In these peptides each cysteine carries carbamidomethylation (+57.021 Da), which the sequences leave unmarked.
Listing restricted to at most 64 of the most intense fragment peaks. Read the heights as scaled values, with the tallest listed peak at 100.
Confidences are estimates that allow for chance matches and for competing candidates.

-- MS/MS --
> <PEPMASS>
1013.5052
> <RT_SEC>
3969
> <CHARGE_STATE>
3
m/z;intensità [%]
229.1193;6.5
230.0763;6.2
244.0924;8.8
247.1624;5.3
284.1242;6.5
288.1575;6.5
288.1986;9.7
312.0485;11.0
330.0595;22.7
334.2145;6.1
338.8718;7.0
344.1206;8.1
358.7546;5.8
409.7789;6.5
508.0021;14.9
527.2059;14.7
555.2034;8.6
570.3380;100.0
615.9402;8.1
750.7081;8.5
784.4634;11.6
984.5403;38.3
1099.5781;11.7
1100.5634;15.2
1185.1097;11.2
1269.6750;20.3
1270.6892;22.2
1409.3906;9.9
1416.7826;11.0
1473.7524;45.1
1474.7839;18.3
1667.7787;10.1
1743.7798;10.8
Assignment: DIDNNVVMITAQNHGFAVDEATLPANLR
P(correct): 90%
Formula: C130H208N38O44S; Calculated mass: 3037.4927 Da; Precursor error: +0.3 ppm; Share of listed intensity explained: 57%; Backbone bonds with an ion: 8 of 27; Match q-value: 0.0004; Measured neutral mass: 3037.494 Da; Order not fixed by the main ion series: D1-I2, D3-H14, G15-F16, A17-V18, E20-A21, T22-L23, P24-N26, L27-R28
Fragment annotation:
229.1193	b2
230.0763	internal DN
288.1986	y2
344.1206	internal DNN
555.2034	b5-NH3
570.3380	y5
784.4634	y7
984.5403	y9
1099.5781	y10
1269.6750	y12
1270.6892	y12 13C
1473.7524	y14

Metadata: Proteolytic enzyme: trypsin.